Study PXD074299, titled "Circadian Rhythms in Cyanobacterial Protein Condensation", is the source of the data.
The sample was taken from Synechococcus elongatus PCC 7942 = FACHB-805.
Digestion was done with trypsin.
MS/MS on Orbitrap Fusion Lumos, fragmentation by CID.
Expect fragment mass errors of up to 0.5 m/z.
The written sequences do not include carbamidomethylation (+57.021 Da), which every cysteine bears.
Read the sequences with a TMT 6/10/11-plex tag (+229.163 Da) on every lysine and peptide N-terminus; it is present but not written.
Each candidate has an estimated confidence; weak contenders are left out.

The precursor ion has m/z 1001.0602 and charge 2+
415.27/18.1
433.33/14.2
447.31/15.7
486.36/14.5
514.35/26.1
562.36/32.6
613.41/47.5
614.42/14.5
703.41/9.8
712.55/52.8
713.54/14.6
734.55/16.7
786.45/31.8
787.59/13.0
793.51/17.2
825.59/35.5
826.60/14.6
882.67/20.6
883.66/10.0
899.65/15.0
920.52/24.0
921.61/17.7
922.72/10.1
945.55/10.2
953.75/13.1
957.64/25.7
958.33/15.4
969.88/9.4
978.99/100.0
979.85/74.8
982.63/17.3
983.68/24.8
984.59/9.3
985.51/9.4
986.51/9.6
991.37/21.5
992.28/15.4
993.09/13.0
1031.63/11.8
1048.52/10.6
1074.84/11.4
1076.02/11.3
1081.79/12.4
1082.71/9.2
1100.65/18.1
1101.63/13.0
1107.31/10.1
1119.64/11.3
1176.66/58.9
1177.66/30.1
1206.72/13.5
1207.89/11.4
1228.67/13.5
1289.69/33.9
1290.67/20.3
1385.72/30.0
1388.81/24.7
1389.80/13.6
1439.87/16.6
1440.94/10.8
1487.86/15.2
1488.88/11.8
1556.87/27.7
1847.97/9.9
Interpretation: ANVVVIGAQWGDEGK
How sure: very high, 99%
Also possible: none
Modifications: only the fixed ones | Formula: C84[13C]8H147N21[15N]2O26 | Monoisotopic mass: 2000.1097 Da | Backbone bonds with an ion: 11 of 14 | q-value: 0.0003 | Stretches of unproven order: A1-N2, G11-D12, G14-K15
Marked peaks:
415.27/18.1 [b2]
433.33/14.2 [y2]
447.31/15.7 [unknown]
486.36/14.5 [a3]
514.35/26.1 [b3]
562.36/32.6 [y3]
613.41/47.5 [b4]
614.42/14.5 [b4 M+1]
703.41/9.8 [unknown]
712.55/52.8 [b5]
713.54/14.6 [b5 M+1]
734.55/16.7 [y5]
786.45/31.8 [unknown]
787.59/13.0 [unknown]
793.51/17.2 [unknown]
825.59/35.5 [b6]
826.60/14.6 [b6 M+1]
882.67/20.6 [b7]
883.66/10.0 [b7 M+1]
899.65/15.0 [unknown]
920.52/24.0 [y6]
921.61/17.7 [y6 M+1]
922.72/10.1 [unknown]
945.55/10.2 [unknown]
953.75/13.1 [b8]
957.64/25.7 [unknown]
958.33/15.4 [unknown]
969.88/9.4 [unknown]
978.99/100.0 [unknown]
979.85/74.8 [unknown]
982.63/17.3 [unknown]
983.68/24.8 [unknown]
984.59/9.3 [unknown]
985.51/9.4 [unknown]
986.51/9.6 [unknown]
991.37/21.5 [unknown]
992.28/15.4 [unknown]
993.09/13.0 [unknown]
1031.63/11.8 [unknown]
1048.52/10.6 [y7]
1074.84/11.4 [unknown]
1076.02/11.3 [unknown]
1081.79/12.4 [b9]
1082.71/9.2 [b9 M+1]
1100.65/18.1 [unknown]
1101.63/13.0 [unknown]
1107.31/10.1 [unknown]
1119.64/11.3 [y8]
1176.66/58.9 [y9]
1177.66/30.1 [y9 M+1]
1206.72/13.5 [unknown]
1207.89/11.4 [unknown]
1228.67/13.5 [unknown]
1289.69/33.9 [y10]
1290.67/20.3 [y10 M+1]
1385.72/30.0 [unknown]
1388.81/24.7 [y11]
1389.80/13.6 [y11 M+1]
1439.87/16.6 [b12]
1440.94/10.8 [b12 M+1]
1487.86/15.2 [y12]
1488.88/11.8 [y12 M+1]
1556.87/27.7 [unknown]
1847.97/9.9 [unknown]